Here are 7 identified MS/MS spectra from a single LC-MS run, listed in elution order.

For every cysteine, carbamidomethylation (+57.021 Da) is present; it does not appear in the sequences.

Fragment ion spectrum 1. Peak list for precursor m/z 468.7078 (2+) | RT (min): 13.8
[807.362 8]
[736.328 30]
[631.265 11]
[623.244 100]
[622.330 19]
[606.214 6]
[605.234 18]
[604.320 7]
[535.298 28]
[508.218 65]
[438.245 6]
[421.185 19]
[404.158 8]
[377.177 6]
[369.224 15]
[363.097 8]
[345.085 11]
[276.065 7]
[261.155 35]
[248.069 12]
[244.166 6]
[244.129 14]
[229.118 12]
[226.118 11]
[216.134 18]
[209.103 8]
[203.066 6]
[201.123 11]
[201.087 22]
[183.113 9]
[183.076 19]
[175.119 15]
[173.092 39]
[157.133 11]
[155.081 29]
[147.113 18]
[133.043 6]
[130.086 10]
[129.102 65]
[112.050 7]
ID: EALN[+0.9840]SCNK 99%
PTMs: deamidation on N4; Formula: C36H61N11O16S; Source protein: Nucleolin (NCL, P19338)
Peak identities:
| m/z | ion |
|---|---|
| 129.10 | y1-18 |
| 130.09 | y1-17 |
| 133.04 | immonium C(cam) |
| 147.11 | y1 |
| 173.09 | a2 |
| 183.08 | b2-18 |
| 201.09 | b2 |
| 201.12 | int(LN[+0.9840]-28) |
| 203.07 | int(N[+0.9840]S) |
| 229.12 | int(LN[+0.9840]) |
| 244.13 | y2-17 |
| 248.07 | int(SC) |
| 261.16 | y2 |
| 345.09 | int(N[+0.9840]SC-18) |
| 363.10 | int(N[+0.9840]SC) |
| 404.16 | y3-17 |
| 421.19 | y3 |
| 508.22 | y4 |
| 605.23 | y5-18 |
| 606.21 | y5-17 |
| 623.24 | y5 |
| 736.33 | y6 |
| 807.36 | y7 |

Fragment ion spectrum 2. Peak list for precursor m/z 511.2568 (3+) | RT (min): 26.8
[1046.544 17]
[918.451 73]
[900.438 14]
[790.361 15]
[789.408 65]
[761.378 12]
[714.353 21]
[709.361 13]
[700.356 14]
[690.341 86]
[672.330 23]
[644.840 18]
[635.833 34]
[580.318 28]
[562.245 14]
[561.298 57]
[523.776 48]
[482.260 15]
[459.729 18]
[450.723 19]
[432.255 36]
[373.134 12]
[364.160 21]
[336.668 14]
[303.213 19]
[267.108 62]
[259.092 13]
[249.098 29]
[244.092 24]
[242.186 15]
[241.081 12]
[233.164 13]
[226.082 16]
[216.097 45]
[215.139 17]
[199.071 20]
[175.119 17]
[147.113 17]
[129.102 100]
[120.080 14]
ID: NEELKEVEEERK 99%
PTMs: none; Formula: C63H106N18O26; Source protein: DNA repair protein RAD50 (RAD50, Q92878)
Peak identities:
| m/z | ion |
|---|---|
| 129.10 | y1-18 |
| 147.11 | y1 |
| 216.10 | a2 |
| 226.08 | b2-18 |
| 241.08 | int(EE-18) |
| 242.19 | int(LK) |
| 244.09 | b2 |
| 259.09 | int(EE) |
| 303.21 | y2 |
| 336.67 | y5-18^2+ |
| 373.13 | b3 |
| 432.26 | y3 |
| 450.72 | y7-18^2+ |
| 459.73 | y7^2+ |
| 523.78 | y8^2+ |
| 561.30 | y4 |
| 580.32 | y9^2+ |
| 635.83 | y10-18^2+ |
| 644.84 | y10^2+ |
| 672.33 | y5-18 |
| 690.34 | y5 |
| 700.36 | y11-18^2+ |
| 709.36 | y11^2+ |
| 789.41 | y6 |
| 900.44 | y7-18 |
| 918.45 | y7 |
| 1046.54 | y8 |

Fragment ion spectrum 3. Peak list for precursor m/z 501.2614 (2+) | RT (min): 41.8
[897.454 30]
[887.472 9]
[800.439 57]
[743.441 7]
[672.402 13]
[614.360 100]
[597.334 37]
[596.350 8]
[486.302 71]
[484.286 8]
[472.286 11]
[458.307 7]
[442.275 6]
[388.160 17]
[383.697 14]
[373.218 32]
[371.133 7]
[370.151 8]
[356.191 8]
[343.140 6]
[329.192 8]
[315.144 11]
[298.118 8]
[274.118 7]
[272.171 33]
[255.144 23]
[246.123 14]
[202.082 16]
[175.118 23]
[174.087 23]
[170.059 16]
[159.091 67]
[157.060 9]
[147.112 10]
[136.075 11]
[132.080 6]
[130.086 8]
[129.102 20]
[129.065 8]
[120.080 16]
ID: NSWQITPR 99%
PTMs: none; Formula: C44H68N14O13; Source protein: Cell surface hyaluronidase CEMIP2 (CEMIP2, Q9UHN6)
Peak identities:
| m/z | ion |
|---|---|
| 159.09 | immonium W |
| 174.09 | a2 |
| 175.12 | y1 |
| 202.08 | b2 |
| 246.12 | int(SW-28) |
| 255.14 | y2-17 |
| 272.17 | y2 |
| 274.12 | int(SW) |
| 315.14 | int(WQ) |
| 356.19 | y3-17 |
| 370.15 | b3-18 |
| 371.13 | b3-17 |
| 373.22 | y3 |
| 388.16 | b3 |
| 486.30 | y4 |
| 596.35 | y5-18 |
| 597.33 | y5-17 |
| 614.36 | y5 |
| 800.44 | y6 |
| 887.47 | y7 |

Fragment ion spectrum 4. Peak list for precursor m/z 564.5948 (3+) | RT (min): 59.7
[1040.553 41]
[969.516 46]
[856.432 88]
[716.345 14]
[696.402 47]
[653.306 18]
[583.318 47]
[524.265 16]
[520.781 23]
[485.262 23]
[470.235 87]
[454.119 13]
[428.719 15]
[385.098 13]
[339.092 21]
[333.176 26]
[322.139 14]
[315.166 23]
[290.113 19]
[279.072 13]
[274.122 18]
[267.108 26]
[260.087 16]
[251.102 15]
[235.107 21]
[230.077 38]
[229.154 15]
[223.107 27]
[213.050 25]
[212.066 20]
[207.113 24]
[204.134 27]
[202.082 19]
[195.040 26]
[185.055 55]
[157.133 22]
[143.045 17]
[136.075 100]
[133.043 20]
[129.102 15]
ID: DNN[+0.9840]GSYALCLLHEGK 98%
PTMs: deamidation on N3; Formula: C71H110N20O26S; Source protein: Tyrosine-protein kinase SYK (SYK, P43405)
Peak identities:
| m/z | ion |
|---|---|
| 129.10 | y1-18 |
| 133.04 | immonium C(cam) |
| 136.08 | immonium Y |
| 202.08 | a2 |
| 204.13 | y2 |
| 207.11 | int(YA-28) |
| 212.07 | b2-18 |
| 213.05 | b2-17 |
| 223.11 | int(SY-28) |
| 230.08 | b2 |
| 235.11 | int(YA) |
| 251.10 | int(SY) |
| 260.09 | int(N[+0.9840]GS) |
| 267.11 | int(HE) |
| 274.12 | int(LC) |
| 315.17 | y3-18 |
| 322.14 | int(SYA) |
| 333.18 | y3 |
| 385.10 | b4-17 |
| 428.72 | y7^2+ |
| 470.24 | y4 |
| 485.26 | y8^2+ |
| 520.78 | y9^2+ |
| 524.27 | int(CLLH) |
| 583.32 | y5 |
| 696.40 | y6 |
| 856.43 | y7 |
| 969.52 | y8 |
| 1040.55 | y9 |

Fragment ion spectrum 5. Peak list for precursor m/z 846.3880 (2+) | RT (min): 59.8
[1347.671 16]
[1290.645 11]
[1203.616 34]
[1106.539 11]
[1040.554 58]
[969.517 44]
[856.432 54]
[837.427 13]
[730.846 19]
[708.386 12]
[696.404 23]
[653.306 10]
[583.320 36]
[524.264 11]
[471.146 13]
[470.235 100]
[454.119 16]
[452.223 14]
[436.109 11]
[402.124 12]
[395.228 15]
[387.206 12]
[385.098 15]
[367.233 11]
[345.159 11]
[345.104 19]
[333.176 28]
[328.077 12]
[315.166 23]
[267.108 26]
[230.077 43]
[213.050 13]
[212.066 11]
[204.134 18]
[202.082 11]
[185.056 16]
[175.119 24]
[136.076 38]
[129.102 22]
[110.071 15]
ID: DNN[+0.9840]GSYALCLLHEGK 99%
PTMs: deamidation on N3; Formula: C71H110N20O26S; Source protein: Tyrosine-protein kinase SYK (SYK, P43405)
Peak identities:
| m/z | ion |
|---|---|
| 110.07 | immonium H |
| 129.10 | y1-18 |
| 136.08 | immonium Y |
| 202.08 | a2 |
| 204.13 | y2 |
| 212.07 | b2-18 |
| 213.05 | b2-17 |
| 230.08 | b2 |
| 267.11 | int(HE) |
| 315.17 | y3-18 |
| 328.08 | b3-17 |
| 333.18 | y3 |
| 345.10 | b3 |
| 345.16 | int(ALC) |
| 385.10 | b4-17 |
| 387.21 | int(LCL) |
| 402.12 | b4 |
| 452.22 | y4-18 |
| 470.24 | y4 |
| 471.15 | b5-18 |
| 524.26 | int(CLLH) |
| 583.32 | y5 |
| 696.40 | y6 |
| 856.43 | y7 |
| 969.52 | y8 |
| 1040.55 | y9 |
| 1203.62 | y10 |
| 1290.65 | y11 |
| 1347.67 | y12 |

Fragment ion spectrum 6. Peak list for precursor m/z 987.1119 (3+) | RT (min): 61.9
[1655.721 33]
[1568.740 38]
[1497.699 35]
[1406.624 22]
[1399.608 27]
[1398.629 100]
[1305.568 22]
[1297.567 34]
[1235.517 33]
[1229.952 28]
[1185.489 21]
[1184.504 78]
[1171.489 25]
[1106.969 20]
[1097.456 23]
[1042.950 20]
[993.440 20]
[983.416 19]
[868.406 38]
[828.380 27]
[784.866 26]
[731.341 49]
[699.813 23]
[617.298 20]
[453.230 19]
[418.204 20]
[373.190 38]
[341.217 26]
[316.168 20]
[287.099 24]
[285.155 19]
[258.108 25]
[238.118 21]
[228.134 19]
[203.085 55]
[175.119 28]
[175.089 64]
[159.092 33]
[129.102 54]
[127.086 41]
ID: AMLGVQEEDGSWSAVTLSNDHNAQNER with an M+1 precursor 85% or AMLGVQ[+0.9840]EEDGSWSAVTLSNDHNAQNER 5%
Deamidation and a 13C precursor both add about 1 Da.
PTMs: none; Formula: C121H188N38O47S; Source protein: [Pyruvate dehydrogenase [acetyl-transferring]]-phosphatase 1, mitochondrial (PDP1, Q9P0J1)
Peak identities under the best match:
| m/z | ion |
|---|---|
| 159.09 | immonium W |
| 175.09 | a2 |
| 175.12 | y1 |
| 203.09 | b2 |
| 228.13 | int(VQ) |
| 258.11 | int(QE) |
| 285.16 | int(GVQ) |
| 316.17 | b3 |
| 373.19 | b4 |
| 418.20 | y3 |
| 617.30 | y5 |
| 699.81 | y12^2+ |
| 731.34 | y6 |
| 784.87 | y14^2+ |
| 828.38 | y15^2+ |
| 868.41 | y7 |
| 983.42 | y8 |
| 993.44 | y18^2+ |
| 1097.46 | y9 |
| 1106.97 | y20-17^2+ |
| 1171.49 | y21-17^2+ |
| 1184.50 | y10 |
| 1235.52 | y22-17^2+ |
| 1297.57 | y11 |
| 1398.63 | y12 |
| 1497.70 | y13 |
| 1568.74 | y14 |

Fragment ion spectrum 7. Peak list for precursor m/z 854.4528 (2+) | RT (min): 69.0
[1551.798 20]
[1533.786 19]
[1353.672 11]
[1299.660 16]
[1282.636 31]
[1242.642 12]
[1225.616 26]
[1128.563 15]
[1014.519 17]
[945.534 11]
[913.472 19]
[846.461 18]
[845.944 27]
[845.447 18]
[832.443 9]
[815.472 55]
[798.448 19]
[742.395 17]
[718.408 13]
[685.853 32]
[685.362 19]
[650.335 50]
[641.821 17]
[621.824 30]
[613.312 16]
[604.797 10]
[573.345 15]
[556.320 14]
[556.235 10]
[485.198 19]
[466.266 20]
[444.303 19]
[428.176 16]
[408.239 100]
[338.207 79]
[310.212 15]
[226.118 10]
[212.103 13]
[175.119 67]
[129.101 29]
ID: [-17.0265]-QLLAGPNTDLEELRR 99%
PTMs: cyclisation to pyroglutamate on the N-terminus; Formula: C73H122N22O25; Source protein: TBC1 domain family member 22A (TBC1D22A, Q8WUA7)
Peak identities:
| m/z | ion |
|---|---|
| 175.12 | y1 |
| 212.10 | int(PN) |
| 226.12 | int(AGP) |
| 310.21 | a3 |
| 338.21 | b3 |
| 428.18 | int(PNTD) |
| 444.30 | y3 |
| 466.27 | b5 |
| 556.32 | y4-17 |
| 573.35 | y4 |
| 613.31 | y10-17^2+ |
| 621.82 | y10^2+ |
| 641.82 | y11-17^2+ |
| 650.34 | y11^2+ |
| 685.36 | y5-17 |
| 685.85 | y12^2+ |
| 742.40 | y13^2+ |
| 798.45 | y6-17 |
| 815.47 | y6 |
| 845.45 | prec-18^2+ |
| 845.94 | prec-17^2+ |
| 913.47 | y7-17 |
| 1014.52 | y8-17 |
| 1128.56 | y9-17 |
| 1225.62 | y10-17 |
| 1242.64 | y10 |
| 1282.64 | y11-17 |
| 1299.66 | y11 |
| 1353.67 | y12-17 |
| 1533.79 | b14 |

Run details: Organism of origin: Homo sapiens. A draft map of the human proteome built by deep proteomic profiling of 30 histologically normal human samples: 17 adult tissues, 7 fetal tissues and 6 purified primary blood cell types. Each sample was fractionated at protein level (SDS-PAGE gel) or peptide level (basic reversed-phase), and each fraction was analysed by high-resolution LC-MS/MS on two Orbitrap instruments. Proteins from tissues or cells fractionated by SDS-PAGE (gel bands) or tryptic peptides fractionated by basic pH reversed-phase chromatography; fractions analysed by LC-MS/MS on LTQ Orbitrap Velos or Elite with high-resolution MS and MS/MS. The sample: clinical group: histologically normal; time: adult; material: B cells; extract: basic reversed-phase peptide fractionation; method: basic reversed-phase fractionation, LTQ Orbitrap Elite; fraction: 08. Enzymatic digestion was performed using trypsin. Fragmentation technique: HCD.